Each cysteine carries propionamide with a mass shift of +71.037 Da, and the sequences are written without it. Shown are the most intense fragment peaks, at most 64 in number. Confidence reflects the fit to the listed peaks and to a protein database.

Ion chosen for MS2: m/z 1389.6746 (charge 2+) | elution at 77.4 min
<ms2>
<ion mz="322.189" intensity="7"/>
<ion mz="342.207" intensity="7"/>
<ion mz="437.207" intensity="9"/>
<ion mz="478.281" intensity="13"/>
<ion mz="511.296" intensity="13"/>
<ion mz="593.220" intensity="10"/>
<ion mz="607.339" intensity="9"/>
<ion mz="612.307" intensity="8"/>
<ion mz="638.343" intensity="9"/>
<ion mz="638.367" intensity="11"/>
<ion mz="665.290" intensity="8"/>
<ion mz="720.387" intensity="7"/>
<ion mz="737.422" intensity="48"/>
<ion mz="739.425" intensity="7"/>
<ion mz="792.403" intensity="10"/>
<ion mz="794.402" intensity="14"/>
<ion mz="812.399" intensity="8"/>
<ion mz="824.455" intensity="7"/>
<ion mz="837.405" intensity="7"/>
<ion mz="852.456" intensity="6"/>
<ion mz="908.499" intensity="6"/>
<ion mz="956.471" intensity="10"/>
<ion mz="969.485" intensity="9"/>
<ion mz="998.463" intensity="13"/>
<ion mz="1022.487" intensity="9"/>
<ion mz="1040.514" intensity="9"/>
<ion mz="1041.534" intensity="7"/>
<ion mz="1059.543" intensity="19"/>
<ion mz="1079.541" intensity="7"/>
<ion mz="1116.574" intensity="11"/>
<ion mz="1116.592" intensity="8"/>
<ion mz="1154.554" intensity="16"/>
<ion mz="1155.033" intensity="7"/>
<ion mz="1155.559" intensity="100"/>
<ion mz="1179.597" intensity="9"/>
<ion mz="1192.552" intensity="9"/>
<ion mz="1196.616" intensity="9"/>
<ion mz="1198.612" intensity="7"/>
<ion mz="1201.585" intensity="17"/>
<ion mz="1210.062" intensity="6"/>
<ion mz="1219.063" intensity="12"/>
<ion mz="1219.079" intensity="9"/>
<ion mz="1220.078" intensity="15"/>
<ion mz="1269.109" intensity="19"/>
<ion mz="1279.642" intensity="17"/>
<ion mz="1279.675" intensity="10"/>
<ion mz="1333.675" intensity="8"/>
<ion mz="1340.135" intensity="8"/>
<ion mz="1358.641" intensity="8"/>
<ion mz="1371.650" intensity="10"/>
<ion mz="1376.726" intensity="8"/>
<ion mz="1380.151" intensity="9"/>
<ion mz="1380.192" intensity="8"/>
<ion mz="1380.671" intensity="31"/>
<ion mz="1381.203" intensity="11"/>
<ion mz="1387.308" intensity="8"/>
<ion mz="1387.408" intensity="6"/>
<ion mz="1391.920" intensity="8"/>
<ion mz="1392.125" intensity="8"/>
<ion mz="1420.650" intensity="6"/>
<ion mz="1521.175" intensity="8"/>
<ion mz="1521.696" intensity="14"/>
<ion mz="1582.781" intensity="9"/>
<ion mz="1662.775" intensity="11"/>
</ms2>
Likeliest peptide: LQVEPAVDTSGVQCYGPGIEGQGVFR with an M+1 precursor (0.80); LQVEPAVDTSGVQ(deam)CYGPGIEGQGVFR (0.10)
The extra dalton could be deamidation or an isotope peak.
Measured neutral mass: 2777.335 Da (M+1 peak)
Marked peaks, assuming the first: 322.189 -> y2, 478.281 -> y4, 638.343 -> b6, 720.387 -> b7-NH3, 737.422 -> b7, 792.403 -> y7, 824.455 -> a8, 852.456 -> b8, 1040.514 -> b10, 1041.534 -> y10-H2O, 1059.543 -> y10, 1079.541 -> b11-H2O, 1116.574 -> y11, 1154.554 -> y22++, 1179.597 -> b12-NH3, 1196.616 -> b12, 1210.062 -> y23-H2O++, 1219.079 -> y23++, 1279.642 -> y12, 1380.192 -> precursor-H2O++, 1380.671 -> precursor-NH3++, 1662.775 -> y15-H2O

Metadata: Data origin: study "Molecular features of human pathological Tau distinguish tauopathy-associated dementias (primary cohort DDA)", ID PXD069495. Organism: Homo sapiens. Sample conditions: material: cerebral cortex; clinical group: Alzheimer disease; extract: sarkosyl-insoluble fraction. For digestion, trypsin was used. These spectra were measured on timsTOF Pro.